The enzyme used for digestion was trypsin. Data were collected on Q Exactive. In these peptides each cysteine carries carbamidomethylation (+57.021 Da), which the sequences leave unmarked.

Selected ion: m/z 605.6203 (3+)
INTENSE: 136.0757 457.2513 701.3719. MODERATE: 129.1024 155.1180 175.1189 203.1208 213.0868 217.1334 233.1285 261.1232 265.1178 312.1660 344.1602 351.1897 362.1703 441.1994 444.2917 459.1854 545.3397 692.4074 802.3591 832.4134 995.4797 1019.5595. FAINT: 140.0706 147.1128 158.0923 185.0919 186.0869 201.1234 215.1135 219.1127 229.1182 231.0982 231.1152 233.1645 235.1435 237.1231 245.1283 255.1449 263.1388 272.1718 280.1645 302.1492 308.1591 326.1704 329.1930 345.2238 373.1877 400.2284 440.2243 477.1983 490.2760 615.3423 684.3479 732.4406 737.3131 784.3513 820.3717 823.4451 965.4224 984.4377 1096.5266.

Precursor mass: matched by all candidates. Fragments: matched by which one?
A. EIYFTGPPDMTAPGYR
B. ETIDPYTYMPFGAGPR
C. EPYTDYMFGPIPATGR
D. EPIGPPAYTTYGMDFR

B

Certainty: 0.99
Labelled peaks: 175.1189 (y1), 272.1718 (y2), 329.1930 (y3), 400.2284 (y4), 457.2513 (y5), 701.3719 (y7), 351.1897 (y7^2), 832.4134 (y8), 995.4797 (y9), 1096.5266 (y10), 231.0982 (b2), 820.3717 (b7), 158.0923 (y1-NH3), 255.1449 (y2-NH3), 312.1660 (y3-NH3), 440.2243 (y5-NH3), 684.3479 (y7-NH3), 213.0868 (b2-H2O), 326.1704 (b3-H2O), 441.1994 (b4-H2O), 802.3591 (b7-H2O), 965.4224 (b8-H2O), 186.0869 (int. GAG), 201.1234 (int. ID-CO), 217.1334 (int. PF-CO), 229.1182 (int. ID), 233.1285 (int. PY-CO), 237.1231 (int. YT-CO), 245.1283 (int. PF), 261.1232 (int. PY), 265.1178 (int. YT), 302.1492 (int. PFG), 344.1602 (int. PYT-H2O), 362.1703 (int. PYT), 373.1877 (int. PFGA), 477.1983 (int. DPYT), 136.0757 (immonium Y)